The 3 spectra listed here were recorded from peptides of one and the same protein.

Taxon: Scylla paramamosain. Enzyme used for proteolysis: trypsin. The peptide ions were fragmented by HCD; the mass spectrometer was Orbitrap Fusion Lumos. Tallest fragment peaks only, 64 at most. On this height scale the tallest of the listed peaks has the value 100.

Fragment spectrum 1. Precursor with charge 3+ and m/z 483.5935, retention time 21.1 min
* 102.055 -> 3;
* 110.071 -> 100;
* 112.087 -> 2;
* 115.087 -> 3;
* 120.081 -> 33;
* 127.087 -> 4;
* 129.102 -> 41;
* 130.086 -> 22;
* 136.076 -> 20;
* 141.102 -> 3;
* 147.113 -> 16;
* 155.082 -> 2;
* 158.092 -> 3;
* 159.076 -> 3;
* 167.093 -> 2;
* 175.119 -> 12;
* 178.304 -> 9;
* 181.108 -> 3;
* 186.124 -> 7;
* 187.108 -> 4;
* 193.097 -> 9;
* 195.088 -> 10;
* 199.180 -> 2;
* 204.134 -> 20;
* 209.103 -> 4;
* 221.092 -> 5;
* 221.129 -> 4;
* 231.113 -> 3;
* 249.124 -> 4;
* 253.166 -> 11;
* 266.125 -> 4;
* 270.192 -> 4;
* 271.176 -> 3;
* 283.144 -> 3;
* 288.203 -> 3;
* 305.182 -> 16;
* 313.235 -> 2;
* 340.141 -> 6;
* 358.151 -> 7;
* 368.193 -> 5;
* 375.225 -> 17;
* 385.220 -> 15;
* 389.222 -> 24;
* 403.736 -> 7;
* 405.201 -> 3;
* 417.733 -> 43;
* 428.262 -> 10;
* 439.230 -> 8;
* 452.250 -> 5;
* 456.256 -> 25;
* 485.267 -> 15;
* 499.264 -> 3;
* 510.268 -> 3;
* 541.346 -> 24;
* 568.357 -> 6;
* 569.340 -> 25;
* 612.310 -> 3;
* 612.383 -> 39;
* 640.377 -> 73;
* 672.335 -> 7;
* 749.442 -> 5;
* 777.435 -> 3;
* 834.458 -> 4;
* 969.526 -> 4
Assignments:
ion	m/z
immonium H	110.071
immonium R-NH3	112.087
immonium F	120.081
b(2)-NH3²⁺	127.087
y(1)-H2O	129.102
y(1)-NH3	130.086
immonium Y	136.076
y(1)	147.113
int. TG	159.076
int. HG-CO	167.093
int. AH-CO	181.108
y(2)-H2O	186.124
y(2)-NH3	187.108
int. GY-CO	193.097
int. HG	195.088
y(2)	204.134
int. AH	209.103
int. GY	221.092
int. FT-CO	221.129
int. FT-H2O	231.113
int. FT	249.124
b(2)-NH3	253.166
int. AHG	266.125
b(2)	270.192
y(3)	305.182
int. HGY	358.151
b(3)-NH3	368.193
b(3)	385.220
b(7)²⁺	389.222
y(7)²⁺	405.201
b(8)²⁺	417.733
a(4)	428.262
b(4)-NH3	439.230
y(4)	452.250
b(4)	456.256
b(9)²⁺	499.264
a(5)	541.346
b(5)	569.340
a(6)	612.383
b(6)	640.377
y(6)	672.335
a(7)	749.442
b(7)	777.435
b(8)	834.458
Best match: IRDAIAHGYFTGK - almost certain

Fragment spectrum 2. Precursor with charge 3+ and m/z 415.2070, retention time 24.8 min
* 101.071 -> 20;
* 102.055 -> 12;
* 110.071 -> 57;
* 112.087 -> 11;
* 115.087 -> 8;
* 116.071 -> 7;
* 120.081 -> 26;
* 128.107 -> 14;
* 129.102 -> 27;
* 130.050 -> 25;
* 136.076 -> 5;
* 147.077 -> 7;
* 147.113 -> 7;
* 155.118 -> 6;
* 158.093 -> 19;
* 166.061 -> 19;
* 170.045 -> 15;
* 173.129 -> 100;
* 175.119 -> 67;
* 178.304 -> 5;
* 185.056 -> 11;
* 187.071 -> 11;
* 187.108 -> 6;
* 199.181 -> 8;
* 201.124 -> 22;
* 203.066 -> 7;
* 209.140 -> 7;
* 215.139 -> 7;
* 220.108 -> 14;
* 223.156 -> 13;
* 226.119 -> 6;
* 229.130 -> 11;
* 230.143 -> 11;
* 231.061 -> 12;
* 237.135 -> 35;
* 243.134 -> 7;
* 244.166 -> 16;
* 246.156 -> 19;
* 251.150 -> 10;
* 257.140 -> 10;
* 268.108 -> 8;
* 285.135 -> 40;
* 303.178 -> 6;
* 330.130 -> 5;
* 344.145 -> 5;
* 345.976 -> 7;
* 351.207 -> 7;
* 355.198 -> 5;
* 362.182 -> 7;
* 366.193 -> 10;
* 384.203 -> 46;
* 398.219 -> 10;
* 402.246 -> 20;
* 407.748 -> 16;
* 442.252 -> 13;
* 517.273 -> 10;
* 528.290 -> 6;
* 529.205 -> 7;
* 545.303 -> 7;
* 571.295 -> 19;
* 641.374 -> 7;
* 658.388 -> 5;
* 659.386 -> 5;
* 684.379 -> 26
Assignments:
ion	m/z
immonium E	102.055
immonium H	110.071
immonium R-NH3	112.087
immonium F	120.081
y(1)-NH3	158.093
y(1)	175.119
a(2)	209.140
y(2)-NH3	229.130
b(2)	237.135
y(2)	246.156
int. DVD	330.130
int. EDV	344.145
b(3)	384.203
y(4)	402.246
y(5)	517.273
int. HFED	529.205
Best match: VHFEDVDGVAR - almost certain

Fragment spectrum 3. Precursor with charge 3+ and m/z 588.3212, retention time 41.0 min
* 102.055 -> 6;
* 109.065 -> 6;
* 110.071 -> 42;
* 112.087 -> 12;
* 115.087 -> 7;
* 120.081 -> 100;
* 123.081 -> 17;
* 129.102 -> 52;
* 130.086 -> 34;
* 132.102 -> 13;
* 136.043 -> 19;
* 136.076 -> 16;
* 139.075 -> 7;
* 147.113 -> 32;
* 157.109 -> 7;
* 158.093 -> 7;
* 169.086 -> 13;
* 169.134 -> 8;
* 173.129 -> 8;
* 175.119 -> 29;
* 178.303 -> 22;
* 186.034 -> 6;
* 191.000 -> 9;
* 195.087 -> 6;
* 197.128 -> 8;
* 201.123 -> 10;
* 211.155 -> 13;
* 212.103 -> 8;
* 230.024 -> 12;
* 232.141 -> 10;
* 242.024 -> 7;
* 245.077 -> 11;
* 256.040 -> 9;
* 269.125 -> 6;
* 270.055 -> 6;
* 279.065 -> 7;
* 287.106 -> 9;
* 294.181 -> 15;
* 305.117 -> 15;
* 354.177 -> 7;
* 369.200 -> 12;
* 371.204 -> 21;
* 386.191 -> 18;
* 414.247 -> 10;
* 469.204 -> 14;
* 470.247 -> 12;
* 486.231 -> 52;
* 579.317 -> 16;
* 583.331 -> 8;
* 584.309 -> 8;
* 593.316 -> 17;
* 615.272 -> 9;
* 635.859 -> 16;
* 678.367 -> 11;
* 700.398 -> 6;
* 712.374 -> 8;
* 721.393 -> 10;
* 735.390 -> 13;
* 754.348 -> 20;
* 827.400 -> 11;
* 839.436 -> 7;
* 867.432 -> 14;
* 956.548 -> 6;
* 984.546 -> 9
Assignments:
ion	m/z
immonium E	102.055
immonium R-NH3	112.087
b(2)-NH3²⁺	120.081
y(1)-H2O	129.102
y(1)-NH3	130.086
y(1)	147.113
int. SL-CO	173.129
int. SL	201.123
int. DE	245.077
y(2)	294.181
b(3)-NH3	354.177
b(3)	371.204
b(6)²⁺	386.191
b(4)-NH3	469.204
b(4)	486.231
b(10)-H2O²⁺	584.309
b(10)²⁺	593.316
b(5)	615.272
b(12)²⁺	678.367
b(13)²⁺	735.390
b(6)-NH3	754.348
b(7)-NH3	867.432
Best match: RVDDERIITSLGNFK - almost certain

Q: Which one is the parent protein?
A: Tyrosinase copper-binding domain-containing protein (O3P69_015327, A0AAW0T3R8).

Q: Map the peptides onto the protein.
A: VHFEDVDGVAR (298-308), IRDAIAHGYFTGK (319-331), RVDDERIITSLGNFK (650-664).

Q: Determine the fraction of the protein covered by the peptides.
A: The sequence coverage is 39 of 677 residues, equal to 6%.